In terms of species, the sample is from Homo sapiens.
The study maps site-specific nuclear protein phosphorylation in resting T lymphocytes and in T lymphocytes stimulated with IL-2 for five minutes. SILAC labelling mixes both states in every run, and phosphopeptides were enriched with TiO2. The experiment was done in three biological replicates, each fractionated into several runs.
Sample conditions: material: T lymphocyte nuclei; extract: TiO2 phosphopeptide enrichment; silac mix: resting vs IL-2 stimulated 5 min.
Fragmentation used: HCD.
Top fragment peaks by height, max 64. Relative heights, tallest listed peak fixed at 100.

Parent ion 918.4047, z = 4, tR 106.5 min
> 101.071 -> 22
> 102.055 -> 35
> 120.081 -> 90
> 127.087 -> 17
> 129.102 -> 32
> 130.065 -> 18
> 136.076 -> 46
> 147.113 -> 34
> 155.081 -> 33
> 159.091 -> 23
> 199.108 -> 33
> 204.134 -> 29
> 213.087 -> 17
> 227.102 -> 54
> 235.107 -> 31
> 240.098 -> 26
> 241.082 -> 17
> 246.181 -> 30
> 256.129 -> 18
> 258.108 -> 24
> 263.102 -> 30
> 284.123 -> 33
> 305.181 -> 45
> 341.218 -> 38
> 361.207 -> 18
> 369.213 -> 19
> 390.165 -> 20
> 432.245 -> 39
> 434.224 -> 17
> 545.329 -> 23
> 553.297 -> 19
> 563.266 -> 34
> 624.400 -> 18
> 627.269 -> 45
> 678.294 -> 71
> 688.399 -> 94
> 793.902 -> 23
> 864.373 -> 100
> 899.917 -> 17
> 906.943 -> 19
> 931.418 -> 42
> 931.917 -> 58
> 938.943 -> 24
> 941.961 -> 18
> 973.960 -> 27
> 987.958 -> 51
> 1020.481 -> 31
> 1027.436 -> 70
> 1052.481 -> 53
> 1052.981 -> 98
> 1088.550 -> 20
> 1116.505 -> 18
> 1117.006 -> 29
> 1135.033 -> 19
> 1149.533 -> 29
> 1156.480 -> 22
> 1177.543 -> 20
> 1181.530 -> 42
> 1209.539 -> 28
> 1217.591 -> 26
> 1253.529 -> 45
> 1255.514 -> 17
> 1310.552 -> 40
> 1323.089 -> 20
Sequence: FDSDAASQRM(ox)EPRAPWIEQEGPEYWDEETGK
Match confidence: 99%
Modified residues: oxidation on M10 | Elemental formula: C159H228N42O57S | Mass error: -1.6 ppm | Measured neutral mass: 3669.590 Da
Interpreted peaks:
Imm-Q	101.07
Imm-E	102.06
Imm-F	120.08
int(GP-CO)	127.09
y1-H2O	129.10
Imm-Y	136.08
y1	147.11
int(GP)	155.08
Imm-W	159.09
int(EP-CO)	199.11
y2	204.13
int(EP)	227.10
a2	235.11
int(EQ-H2O)	240.10
int(EQ)	258.11
b2	263.10
int(EGP)	284.12
y3	305.18
int(PEY)	390.17
y4	434.22
y5	563.27
y10++	627.27
y6	678.29
y7	864.37
b16++	931.42
b16++ 13C	931.92
b17++	987.96
y8	1027.44
b18++	1052.48
b18++ 13C	1052.98
b19++	1116.51
b19++ 13C	1117.01
y9	1156.48
b21++	1209.54
y10	1253.53
y11	1310.55